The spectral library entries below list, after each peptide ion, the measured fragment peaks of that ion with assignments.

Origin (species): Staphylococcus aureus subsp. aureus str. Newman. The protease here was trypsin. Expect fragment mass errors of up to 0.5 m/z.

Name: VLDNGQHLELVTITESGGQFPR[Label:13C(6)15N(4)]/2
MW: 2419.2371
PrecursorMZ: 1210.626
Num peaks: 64
555.22 6
591.30 6
617.49 5
663.38 7
665.49 6
671.37 10 y6
720.35 5
723.52 6
758.46 30 y7
759.42 11 y7 13C
764.50 11 b7
778.50 5
794.47 8
830.55 5
832.61 6
838.82 5
860.60 9 b8-NH3
877.62 26 b8
887.47 12 y8
888.54 5 y8 13C
891.54 6
897.65 6 y16++
943.66 9
974.39 6
978.88 6
988.52 100 y9
989.50 22
1006.68 42 b9
1038.32 25 y19-H2O++
1040.59 22
1041.56 8
1047.39 53 y19++
1091.75 8 a10
1101.66 36 y10
1102.57 11
1104.95 14 y20++
1119.61 47 b10
1120.62 18 b10 13C
1158.60 17
1184.57 26
1185.73 14
1192.68 17
1193.47 27
1202.69 43 y11
1218.84 7 b11
1284.81 6 y12-NH3
1301.74 74 y12
1302.79 24
1319.80 8 b12
1320.87 8 b12 13C
1396.70 5 y13-H2O
1398.89 5
1414.87 57 y13
1415.94 30 y13 13C
1432.98 21 b13
1433.85 9 b13 13C
1534.09 7 b14
1543.91 42 y14
1544.99 37 y14 13C
1656.98 34 y15
1658.20 14
1663.06 6 b15
1794.09 21 y16
1795.03 15 y16 13C
Match confidence: confident, 99%

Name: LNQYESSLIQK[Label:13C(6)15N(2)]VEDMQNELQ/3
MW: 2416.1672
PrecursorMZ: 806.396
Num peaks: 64
260.21 4 y2
299.35 2
343.27 2
347.24 2
418.24 2
428.29 3
429.33 2
503.26 5 y4
512.66 2
540.92 2
546.38 2
557.53 3
596.76 6
613.25 4 y5-H2O
614.16 8 y5-NH3
614.98 4 y5-NH3 13C
618.51 4
621.65 4 y10++
631.52 7
670.55 5
685.52 8 y11++
703.27 5
706.62 6 b12++
720.19 12
737.88 11
762.20 7
771.05 20 b13++
780.82 12
788.71 11
789.59 8
794.99 8
818.67 6
847.60 6
851.87 22
877.48 10 y7
884.71 12
885.38 12
894.36 9 b15++
923.27 68
957.94 10 b16++
958.61 8
960.91 22
985.99 7
998.99 32
999.74 11
1035.93 9
1036.77 10
1071.22 11
1074.91 12
1077.68 9
1079.84 48 b18++
1087.29 15
1127.40 26 b19-H2O++ or b19-NH3++
1128.17 13
1136.30 100 b19++
1153.28 3
1173.78 3
1176.72 4 b10
1199.53 2
1225.98 2
1226.96 4
1227.90 3
1277.63 2
1340.91 4
Match confidence: confident, 99%

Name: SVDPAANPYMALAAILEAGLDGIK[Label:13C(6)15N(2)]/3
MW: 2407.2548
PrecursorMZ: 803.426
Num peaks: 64
317.28 8
318.35 6
325.27 11 y3
440.36 14 y4
469.29 6
526.31 6
541.37 10 b6
553.37 17 y5
554.63 6 y11++
558.22 6
559.26 6
592.60 7
593.61 7
609.37 7
610.44 96 y6
611.41 16 y6 13C
616.00 16 b12++
651.53 62 b13++
655.40 13 b7
681.52 47 y7
686.78 90 b14++
687.48 45
707.10 8
713.09 9
741.50 5
743.59 92 b15++
783.40 5
785.45 100
786.47 6
792.60 16 y8-H2O
793.47 4
810.61 8 y8
843.50 5
863.78 8
864.67 46 b17++
899.95 28 b18++
900.59 26
905.37 10
919.47 6 b19-H2O++
923.65 36 y9
924.65 7 y9 13C
928.71 25 b19++
985.20 32 b20++
1010.99 4
1036.68 9 y10
1046.54 6 b10
1054.16 20 y21++
1054.81 8
1068.99 14
1069.74 11
1070.88 10
1071.66 15
1107.70 7 y11
1112.02 21 y22++
1117.59 9 b11
1127.91 90 b23++
1184.68 3
1187.68 5
1301.65 7 b13
1354.80 4 b14-H2O
1372.72 10 b14
1373.79 8 b14 13C
1485.68 5 b15
1486.72 6
Match confidence: confident, 99%